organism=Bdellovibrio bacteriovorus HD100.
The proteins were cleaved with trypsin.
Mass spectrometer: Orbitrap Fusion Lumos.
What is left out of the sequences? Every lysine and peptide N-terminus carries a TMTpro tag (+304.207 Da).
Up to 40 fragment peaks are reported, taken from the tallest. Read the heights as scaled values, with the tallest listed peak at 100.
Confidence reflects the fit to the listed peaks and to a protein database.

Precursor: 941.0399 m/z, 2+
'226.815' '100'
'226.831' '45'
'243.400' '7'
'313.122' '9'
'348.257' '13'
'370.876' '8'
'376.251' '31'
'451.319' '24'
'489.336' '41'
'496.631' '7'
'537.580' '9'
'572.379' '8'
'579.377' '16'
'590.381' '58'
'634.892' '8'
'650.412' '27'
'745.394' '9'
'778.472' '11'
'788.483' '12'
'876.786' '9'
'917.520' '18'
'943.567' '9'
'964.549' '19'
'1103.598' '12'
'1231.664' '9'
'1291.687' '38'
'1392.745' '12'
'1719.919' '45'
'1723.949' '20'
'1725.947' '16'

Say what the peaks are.
m/z 348.26: a1
m/z 376.25: b1
m/z 451.32: y1
m/z 489.34: b2
m/z 572.38: b3-H2O
m/z 579.38: y2
m/z 590.38: b3
m/z 650.41: y3
m/z 778.47: y4
m/z 788.48: b5
m/z 917.52: b6
m/z 964.55: y5
m/z 1103.60: b7
m/z 1231.66: b8
m/z 1291.69: y8
m/z 1392.75: y9

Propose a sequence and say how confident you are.
ALTPTEWQAQK (prob. 99%)

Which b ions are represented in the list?
b1, b2, b3, b5, b6, b7 and b8.

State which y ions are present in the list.
y1, y2, y3, y4, y5, y8 and y9.

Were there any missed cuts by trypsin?
No, none.

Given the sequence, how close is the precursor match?
Against the calculated m/z of 941.0399, the error is 0.0 ppm.